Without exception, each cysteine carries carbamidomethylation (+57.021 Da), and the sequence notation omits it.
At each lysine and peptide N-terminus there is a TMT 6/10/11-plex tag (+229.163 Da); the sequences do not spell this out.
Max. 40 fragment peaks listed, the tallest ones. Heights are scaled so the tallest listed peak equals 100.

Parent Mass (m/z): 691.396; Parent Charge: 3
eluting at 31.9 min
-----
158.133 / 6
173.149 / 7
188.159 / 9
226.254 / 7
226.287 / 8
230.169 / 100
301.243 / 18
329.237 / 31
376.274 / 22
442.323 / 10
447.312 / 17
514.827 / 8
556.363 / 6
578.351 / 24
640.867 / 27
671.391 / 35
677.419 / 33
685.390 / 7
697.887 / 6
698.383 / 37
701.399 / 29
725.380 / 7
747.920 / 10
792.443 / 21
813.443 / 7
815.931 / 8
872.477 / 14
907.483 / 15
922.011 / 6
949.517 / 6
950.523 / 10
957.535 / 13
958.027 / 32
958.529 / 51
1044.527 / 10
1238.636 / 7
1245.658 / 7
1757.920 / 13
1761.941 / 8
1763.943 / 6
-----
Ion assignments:
230.17	cleaved tag
301.24	a1
329.24	b1
376.27	y1
442.32	b2
447.31	y2
514.83	b5^2
556.36	b3
578.35	y3
640.87	b7^2
671.39	b4
677.42	y4
685.39	precursor-18^3
698.38	b8^2
701.40	y8^2
725.38	int(DKHD)
747.92	b9^2
792.44	y5
813.44	b10^2
815.93	y10^2
872.48	y11^2
1044.53	y7
Leading candidate: VINDKHDDVMAK
How sure: 99%
Mods: only the fixed ones; Molecular formula: C82[13C]12H157N20[15N]3O26S; Cleavages seen: 10 of 11; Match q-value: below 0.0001; Protein match: 26S proteasome non-ATPase regulatory subunit 1 (PSMD1, Q99460); Residues: 716-727; Protein's organism: Homo sapiens

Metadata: The sample analysed here came from Homo sapiens. Conditions of this sample: strain: SaOS-2; material: osteosarcoma cells; tmt mix: MST4 overexpression and empty vector control, three replicates each. The protease here was trypsin. Instrument: Orbitrap Fusion, HCD.